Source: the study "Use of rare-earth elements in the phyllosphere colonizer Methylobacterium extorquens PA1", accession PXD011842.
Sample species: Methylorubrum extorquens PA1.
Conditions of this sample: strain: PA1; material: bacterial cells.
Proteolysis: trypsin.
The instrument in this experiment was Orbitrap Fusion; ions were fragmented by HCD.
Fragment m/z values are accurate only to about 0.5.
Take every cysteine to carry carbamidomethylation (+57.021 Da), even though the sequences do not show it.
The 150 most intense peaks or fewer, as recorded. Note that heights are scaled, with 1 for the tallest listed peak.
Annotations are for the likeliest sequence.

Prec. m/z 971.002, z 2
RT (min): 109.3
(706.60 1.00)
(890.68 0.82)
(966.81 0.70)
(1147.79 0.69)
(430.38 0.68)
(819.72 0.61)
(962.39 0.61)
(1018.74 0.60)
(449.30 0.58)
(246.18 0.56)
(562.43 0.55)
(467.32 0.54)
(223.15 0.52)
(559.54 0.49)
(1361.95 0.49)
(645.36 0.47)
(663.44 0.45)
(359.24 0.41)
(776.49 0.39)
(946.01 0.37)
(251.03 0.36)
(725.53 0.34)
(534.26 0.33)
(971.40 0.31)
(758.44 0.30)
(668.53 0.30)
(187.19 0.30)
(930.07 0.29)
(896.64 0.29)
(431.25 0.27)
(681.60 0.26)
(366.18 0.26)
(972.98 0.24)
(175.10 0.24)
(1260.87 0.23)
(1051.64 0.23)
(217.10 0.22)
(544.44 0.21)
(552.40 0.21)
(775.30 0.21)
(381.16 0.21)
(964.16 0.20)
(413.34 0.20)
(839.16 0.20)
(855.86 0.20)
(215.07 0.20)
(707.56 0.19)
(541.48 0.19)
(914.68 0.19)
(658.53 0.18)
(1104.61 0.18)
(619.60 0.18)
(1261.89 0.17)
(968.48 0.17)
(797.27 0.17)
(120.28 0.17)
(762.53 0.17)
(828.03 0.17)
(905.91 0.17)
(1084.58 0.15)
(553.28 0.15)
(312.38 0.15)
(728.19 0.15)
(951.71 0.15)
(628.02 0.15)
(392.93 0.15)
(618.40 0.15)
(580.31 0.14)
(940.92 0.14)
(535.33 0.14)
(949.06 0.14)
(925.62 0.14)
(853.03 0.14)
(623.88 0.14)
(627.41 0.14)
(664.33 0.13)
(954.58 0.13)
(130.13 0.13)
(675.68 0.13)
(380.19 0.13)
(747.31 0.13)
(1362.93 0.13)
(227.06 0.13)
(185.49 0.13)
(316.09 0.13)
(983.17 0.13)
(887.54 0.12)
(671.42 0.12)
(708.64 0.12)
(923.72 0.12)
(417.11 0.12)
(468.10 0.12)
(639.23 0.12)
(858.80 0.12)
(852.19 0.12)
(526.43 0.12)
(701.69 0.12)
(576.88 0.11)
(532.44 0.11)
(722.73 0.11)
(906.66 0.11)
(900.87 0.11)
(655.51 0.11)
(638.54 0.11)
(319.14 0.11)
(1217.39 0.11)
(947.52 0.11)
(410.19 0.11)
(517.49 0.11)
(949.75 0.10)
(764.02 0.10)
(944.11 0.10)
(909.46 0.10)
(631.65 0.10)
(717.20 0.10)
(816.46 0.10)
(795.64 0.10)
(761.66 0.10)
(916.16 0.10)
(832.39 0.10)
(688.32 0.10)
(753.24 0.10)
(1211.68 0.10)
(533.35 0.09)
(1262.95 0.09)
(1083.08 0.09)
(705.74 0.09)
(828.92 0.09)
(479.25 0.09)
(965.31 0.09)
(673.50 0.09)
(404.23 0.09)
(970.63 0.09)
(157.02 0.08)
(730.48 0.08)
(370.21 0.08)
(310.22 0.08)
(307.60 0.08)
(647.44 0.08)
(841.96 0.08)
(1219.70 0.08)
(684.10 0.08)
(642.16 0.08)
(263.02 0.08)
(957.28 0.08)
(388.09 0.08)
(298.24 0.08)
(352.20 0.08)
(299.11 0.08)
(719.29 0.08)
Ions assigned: 175.10 -> y1, 246.18 -> y2, 359.24 -> y3, 430.38 -> y4, 559.54 -> y5, 706.60 -> y6, 819.72 -> y7, 890.68 -> y8, 1018.74 -> y9, 1147.79 -> y10, 1260.87 -> y11, 1361.95 -> y12, 251.03 -> b2, 366.18 -> b3, 467.32 -> b4, 580.31 -> b5, 923.72 -> b8, 1051.64 -> b9, 449.30 -> b4-H2O, 562.43 -> b5-H2O, 663.44 -> b6-H2O, 776.49 -> b7-H2O, 1104.61 -> b10-H2O, 223.15 -> a2, 552.40 -> a5, 681.60 -> b6 or y12^2, 962.39 -> parent-H2O^2, 120.28 -> imm. F, 431.25 -> y4 iso1, 664.33 -> b6-H2O iso1, 707.56 -> y6 iso1, 1261.89 -> y11 iso1, 1362.93 -> y12 iso1
Rank 1: SYDTLTLEQALFEALAR
Match probability: 0.99
Modified residues: none
Chemical formula: C87H137N21O29
Theoretical neutral mass: 1939.9891 Da
Explained intensity: 44%
Backbone bonds with an ion: 15 of 16
Order not shown by the fragments: S1-Y2